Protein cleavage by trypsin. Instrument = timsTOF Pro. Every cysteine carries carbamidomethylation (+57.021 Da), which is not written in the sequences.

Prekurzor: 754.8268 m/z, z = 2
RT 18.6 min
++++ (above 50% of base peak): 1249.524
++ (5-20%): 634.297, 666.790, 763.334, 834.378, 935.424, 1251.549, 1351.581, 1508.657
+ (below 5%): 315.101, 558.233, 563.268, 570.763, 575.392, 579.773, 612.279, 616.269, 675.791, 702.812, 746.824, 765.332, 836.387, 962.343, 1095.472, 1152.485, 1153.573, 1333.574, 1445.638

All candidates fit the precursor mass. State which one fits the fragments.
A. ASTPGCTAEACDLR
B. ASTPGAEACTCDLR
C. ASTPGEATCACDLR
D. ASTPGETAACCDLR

Choose A, ASTPGCTAEACDLR. Matching b and y ions: 9 for A, 5 for B, 6 for C and 5 for D.

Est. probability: 99%
Annotated peaks:
563.268 y4
634.297 y5
763.334 y6
834.378 y7
935.424 y8
1095.472 y9
1152.485 y10
1249.524 y11
675.791 y12^2+
616.269 y11-18^2+
1333.574 y12-17
666.790 y12-18^2+